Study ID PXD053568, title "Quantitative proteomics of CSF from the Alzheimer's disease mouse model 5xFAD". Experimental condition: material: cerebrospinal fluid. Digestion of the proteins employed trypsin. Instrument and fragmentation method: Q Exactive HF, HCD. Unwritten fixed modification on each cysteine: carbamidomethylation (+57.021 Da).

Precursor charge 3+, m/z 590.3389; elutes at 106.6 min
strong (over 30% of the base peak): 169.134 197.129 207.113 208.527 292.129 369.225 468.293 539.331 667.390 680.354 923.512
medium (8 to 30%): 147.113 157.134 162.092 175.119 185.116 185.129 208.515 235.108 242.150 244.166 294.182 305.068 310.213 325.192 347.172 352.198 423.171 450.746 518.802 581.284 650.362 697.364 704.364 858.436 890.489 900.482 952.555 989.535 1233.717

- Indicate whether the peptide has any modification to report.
  No.

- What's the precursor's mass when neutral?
  Evaluating 3 × (m/z − 1.00728) gives 1767.995 Da.

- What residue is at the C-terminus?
  Arginine, written R.

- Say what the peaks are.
  y1 at 175.119 | y3 at 369.225 | y3++ at 185.116 | y4 at 468.293 | y5 at 539.331 | y6 at 667.390 | y9 at 952.555 | b2 at 185.129 | b6 at 704.364 | b9 at 989.535 | y3-NH3 at 352.198 | y6-NH3 at 650.362 | b8-H2O at 900.482 | a2 at 157.134 | internal-VP-CO at 169.134 | internal-VP at 197.129 | internal-LQ at 242.150 | internal-VPP at 294.182

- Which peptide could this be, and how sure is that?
  LALENYITALQAVPPR, probability 99%

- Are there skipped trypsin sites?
  Count: 0.

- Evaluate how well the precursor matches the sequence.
  The computed m/z is 590.3367; the error is therefore +3.7 ppm.